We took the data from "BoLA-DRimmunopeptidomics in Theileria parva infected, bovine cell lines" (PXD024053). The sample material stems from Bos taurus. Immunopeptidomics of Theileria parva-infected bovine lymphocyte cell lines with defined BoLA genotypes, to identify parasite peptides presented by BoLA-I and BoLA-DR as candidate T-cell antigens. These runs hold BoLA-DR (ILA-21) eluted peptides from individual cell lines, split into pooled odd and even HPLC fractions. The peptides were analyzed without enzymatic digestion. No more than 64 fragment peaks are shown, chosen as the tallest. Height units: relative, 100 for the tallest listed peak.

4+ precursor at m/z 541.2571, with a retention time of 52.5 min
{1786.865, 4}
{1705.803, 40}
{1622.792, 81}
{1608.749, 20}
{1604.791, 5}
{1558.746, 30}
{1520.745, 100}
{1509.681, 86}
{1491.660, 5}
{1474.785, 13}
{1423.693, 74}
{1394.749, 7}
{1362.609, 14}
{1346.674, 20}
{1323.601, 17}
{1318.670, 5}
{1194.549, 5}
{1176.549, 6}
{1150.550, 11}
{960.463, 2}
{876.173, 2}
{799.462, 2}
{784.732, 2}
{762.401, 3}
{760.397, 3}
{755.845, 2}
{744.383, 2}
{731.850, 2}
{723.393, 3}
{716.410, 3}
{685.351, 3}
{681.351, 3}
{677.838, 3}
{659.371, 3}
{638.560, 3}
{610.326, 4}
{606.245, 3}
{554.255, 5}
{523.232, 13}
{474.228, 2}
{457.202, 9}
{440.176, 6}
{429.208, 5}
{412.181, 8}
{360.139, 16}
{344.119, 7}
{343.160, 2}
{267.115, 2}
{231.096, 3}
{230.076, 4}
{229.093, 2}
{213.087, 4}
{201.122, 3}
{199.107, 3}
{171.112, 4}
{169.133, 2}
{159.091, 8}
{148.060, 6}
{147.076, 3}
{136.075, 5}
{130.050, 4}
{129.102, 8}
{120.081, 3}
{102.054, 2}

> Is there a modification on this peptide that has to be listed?
No, there is none to report.

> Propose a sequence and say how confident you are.
GGNDLPVWEYAHRHGIPDE - 99%

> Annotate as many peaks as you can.
102.054 is immonium E | 130.050 is y1-H2O | 136.075 is immonium Y | 148.060 is y1 | 159.091 is immonium W | 229.093 is b3 | 343.160 is NDL internal | 344.119 is b4 | 360.139 is y3 | 429.208 is a5 | 440.176 is b5-NH3 | 457.202 is b5 | 554.255 is b6 | 960.463 is y8 | 1176.549 is y10-H2O | 1323.601 is y11 | 1491.660 is y12-H2O | 1509.681 is y12 | 1608.749 is y13 | 1705.803 is y14

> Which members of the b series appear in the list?
b3, b4, b5 and b6.

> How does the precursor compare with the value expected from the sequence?
The theoretical m/z is 541.2567, which gives an error of +0.7 ppm.

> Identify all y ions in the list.
y1, y3, y8, y11, y12, y13 and y14.

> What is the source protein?
Cathepsin Z (CTSZ, P05689), residues 135 to 153.